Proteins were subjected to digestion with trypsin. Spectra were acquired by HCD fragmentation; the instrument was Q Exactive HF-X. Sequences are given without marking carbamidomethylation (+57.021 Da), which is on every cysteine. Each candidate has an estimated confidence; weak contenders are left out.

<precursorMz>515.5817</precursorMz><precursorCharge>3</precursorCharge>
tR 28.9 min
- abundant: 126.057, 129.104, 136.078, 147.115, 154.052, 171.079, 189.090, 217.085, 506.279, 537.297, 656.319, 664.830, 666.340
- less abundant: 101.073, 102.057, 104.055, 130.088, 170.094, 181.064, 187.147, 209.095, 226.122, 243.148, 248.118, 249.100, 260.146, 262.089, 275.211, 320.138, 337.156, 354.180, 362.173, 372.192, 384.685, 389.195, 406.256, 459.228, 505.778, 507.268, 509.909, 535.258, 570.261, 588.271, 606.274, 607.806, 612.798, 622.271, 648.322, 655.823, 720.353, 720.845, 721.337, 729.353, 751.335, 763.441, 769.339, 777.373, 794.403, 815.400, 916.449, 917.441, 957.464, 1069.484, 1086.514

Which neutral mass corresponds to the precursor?
The value is 1543.723 Da, the product of (m/z − 1.00728) and 3.

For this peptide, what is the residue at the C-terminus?
Lysine (K)

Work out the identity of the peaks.
101.073 -> imm(Q) | 102.057 -> imm(E) | 104.055 -> imm(M) | 129.104 -> y1-H2O | 130.088 -> y1-NH3 | 136.078 -> imm(Y) | 147.115 -> y1 | 189.090 -> a2 | 217.085 -> b2 | 243.148 -> internal NK | 260.146 -> internal MK | 275.211 -> y2 | 354.180 -> internal ENK-H2O | 372.192 -> internal ENK | 389.195 -> y6-NH3^2 | 406.256 -> y3 | 459.228 -> b4 | 509.909 -> prec-NH3^3 | 535.258 -> internal NKEY | 537.297 -> y4 | 570.261 -> b5-H2O | 588.271 -> b5 | 607.806 -> y9^2 | 648.322 -> y5-H2O | 655.823 -> y10-H2O^2 | 656.319 -> y10-NH3^2 | 664.830 -> y10^2 | 666.340 -> y5 | 720.353 -> y11-H2O^2 | 720.845 -> y11-NH3^2 | 729.353 -> y11^2 | 751.335 -> b6 | 777.373 -> y6-NH3 | 794.403 -> y6 | 957.464 -> y7 | 1069.484 -> y8-NH3 | 1086.514 -> y8

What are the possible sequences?
1. SENKEYQEMMKK (confidence 0.99)

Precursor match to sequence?
Compared with the calculated m/z (515.5743), the error amounts to +14.4 ppm.

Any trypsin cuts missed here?
It contains 2, located after K4 and K11.

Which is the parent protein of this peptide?
Extracellular electron transfer flavoprotein PplA (pplA, A0AAW9K6Z1, Carnobacterium maltaromaticum), residues 232 to 243.